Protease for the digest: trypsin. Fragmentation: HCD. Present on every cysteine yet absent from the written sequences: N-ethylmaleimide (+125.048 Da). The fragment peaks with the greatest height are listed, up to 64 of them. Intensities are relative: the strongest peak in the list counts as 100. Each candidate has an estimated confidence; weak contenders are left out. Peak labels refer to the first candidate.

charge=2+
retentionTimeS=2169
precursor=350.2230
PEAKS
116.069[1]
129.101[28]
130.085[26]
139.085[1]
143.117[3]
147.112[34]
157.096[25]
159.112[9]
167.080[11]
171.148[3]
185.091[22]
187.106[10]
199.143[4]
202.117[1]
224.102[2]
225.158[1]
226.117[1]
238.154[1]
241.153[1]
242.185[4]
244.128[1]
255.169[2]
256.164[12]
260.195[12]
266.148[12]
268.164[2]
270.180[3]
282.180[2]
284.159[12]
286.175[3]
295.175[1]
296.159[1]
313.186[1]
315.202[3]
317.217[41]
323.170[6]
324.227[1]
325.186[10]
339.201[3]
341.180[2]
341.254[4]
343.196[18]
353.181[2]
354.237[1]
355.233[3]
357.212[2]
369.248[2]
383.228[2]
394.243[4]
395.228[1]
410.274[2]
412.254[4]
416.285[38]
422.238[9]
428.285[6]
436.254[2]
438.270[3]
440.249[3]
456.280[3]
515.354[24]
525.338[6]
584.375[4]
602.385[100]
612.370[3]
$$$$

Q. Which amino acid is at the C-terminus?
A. The residue is lysine (K).

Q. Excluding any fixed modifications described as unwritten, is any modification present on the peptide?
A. No, there is none to report.

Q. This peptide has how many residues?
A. Length: 7 residues.

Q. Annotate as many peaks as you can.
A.
m/z 147.112: y1+ +K
m/z 260.195: y2+ +L
m/z 317.217: y3+ +G
m/z 416.285: y4+ +V
m/z 515.354: y5+ +V
m/z 602.385: y6+ +S
m/z 185.091: b2+ +PS
m/z 284.159: b3+ +V
m/z 383.228: b4+ +V
m/z 440.249: b5+ +G
m/z 129.101: y1-H2O+
m/z 130.085: y1-NH3+
m/z 242.185: y2-H2O+
m/z 584.375: y6-H2O+
m/z 167.080: b2-H2O+
m/z 266.148: b3-H2O+
m/z 422.238: b5-H2O+
m/z 157.096: a2+
m/z 256.164: a3+
m/z 355.233: a4+
m/z 412.254: a5+
m/z 159.112: int SV-CO
m/z 171.148: int VV-CO
m/z 187.106: int SV
m/z 199.143: int VV
m/z 268.164: int SVV-H2O
m/z 270.180: int VGL
m/z 286.175: int SVV
m/z 343.196: int SVVG
m/z 369.248: int VVGL

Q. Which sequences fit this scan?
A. {"PSVVGLK": "confident, 99%"}